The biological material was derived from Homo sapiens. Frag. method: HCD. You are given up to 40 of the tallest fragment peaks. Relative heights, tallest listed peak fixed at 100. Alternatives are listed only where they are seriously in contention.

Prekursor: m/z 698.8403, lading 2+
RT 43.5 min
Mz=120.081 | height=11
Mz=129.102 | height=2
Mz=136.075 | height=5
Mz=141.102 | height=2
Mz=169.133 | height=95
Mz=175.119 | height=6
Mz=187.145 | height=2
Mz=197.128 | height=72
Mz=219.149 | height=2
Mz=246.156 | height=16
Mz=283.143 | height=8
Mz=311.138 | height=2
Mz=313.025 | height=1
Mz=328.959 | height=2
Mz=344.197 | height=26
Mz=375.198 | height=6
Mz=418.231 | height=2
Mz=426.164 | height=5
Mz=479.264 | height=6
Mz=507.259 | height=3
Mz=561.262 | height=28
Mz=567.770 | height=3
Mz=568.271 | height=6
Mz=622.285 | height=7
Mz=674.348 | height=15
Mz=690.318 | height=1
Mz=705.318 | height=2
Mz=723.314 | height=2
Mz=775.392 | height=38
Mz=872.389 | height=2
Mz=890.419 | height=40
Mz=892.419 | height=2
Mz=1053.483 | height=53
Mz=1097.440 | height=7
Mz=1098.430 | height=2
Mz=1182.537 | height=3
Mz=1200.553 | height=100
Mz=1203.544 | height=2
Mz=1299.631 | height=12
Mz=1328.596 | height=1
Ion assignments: 175.12 y1 +R, 246.16 y2 +A, 375.20 y3 +E, 561.26 y5 +GE, 674.35 y6 +L, 775.39 y7 +T, 890.42 y8 +D, 1053.48 y9 +Y, 1200.55 y10 +F, 1299.63 y11 +V, 197.13 b2 +PV, 344.20 b3 +F, 507.26 b4 +Y, 622.29 b5 +D, 1182.54 y10-H2O, 705.32 b6-H2O, 169.13 a2, 479.26 a4, 283.14 int. FY-CO, 311.14 int. FY, 426.16 int. FYD, 120.08 F immonium, 136.08 Y immonium
What it could be:
* PVFYDTLGEEAR (prob. 99%)
Molecular formula: C63H93N15O21 | Error: -0.7 ppm | Share of listed intensity explained: 93% | Backbone bonds with an ion: 10 of 11 | Protein: MAX gene-associated protein (MGA, Q8IWI9) | Taxon: Homo sapiens | Precursor neutral mass: 1395.666 Da